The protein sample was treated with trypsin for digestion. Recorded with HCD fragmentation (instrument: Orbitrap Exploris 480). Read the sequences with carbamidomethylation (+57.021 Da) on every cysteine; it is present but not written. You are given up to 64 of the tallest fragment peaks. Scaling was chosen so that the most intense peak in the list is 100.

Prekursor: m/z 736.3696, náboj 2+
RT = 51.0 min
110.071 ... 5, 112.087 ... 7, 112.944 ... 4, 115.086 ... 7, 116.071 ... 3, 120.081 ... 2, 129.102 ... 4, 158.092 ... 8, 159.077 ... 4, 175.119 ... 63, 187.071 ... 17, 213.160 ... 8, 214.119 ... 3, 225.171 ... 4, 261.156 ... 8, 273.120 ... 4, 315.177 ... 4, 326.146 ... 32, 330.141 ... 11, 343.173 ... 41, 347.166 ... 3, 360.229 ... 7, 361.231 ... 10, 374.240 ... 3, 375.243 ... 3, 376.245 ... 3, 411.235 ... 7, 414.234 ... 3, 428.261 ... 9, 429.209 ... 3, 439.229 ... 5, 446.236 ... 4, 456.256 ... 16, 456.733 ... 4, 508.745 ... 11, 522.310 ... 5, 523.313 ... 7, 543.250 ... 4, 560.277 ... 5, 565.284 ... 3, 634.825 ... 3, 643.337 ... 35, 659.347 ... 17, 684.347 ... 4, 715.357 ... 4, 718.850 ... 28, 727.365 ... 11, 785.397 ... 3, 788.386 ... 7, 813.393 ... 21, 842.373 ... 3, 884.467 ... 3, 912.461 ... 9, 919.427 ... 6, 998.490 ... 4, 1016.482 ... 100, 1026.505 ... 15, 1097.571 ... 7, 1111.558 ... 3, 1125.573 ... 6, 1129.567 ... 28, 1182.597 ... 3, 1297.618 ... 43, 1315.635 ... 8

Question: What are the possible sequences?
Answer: {"GERIPMEVNVGDR": "99%"}

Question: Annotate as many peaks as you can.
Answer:
175.119  y1
347.166  y3
446.236  y4
560.277  y5
659.347  y6
788.386  y7
919.427  y8
1016.482  y9
508.745  y9 2+
1129.567  y10
565.284  y10 2+
643.337  y11 2+
187.071  b2
343.173  b3
456.256  b4
684.347  b6
813.393  b7
912.461  b8
456.733  b8 2+
1026.505  b9
1125.573  b10
1182.597  b11
1297.618  b12
158.092  y1-NH3
273.120  y2-NH3
330.141  y3-NH3
429.209  y4-NH3
543.250  y5-NH3
1111.558  y10-H2O
634.825  y11-NH3 2+
326.146  b3-NH3
439.229  b4-NH3
159.077  a2
315.177  a3
428.261  a4
785.397  a7
884.467  a8
1097.571  a10
727.365  precursor-H2O 2+
214.119  internal VN
112.087  imm. R-NH3

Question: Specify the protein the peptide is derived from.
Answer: Co-chaperonin GroES (groES, A0A857DJ27), residues 51 to 63.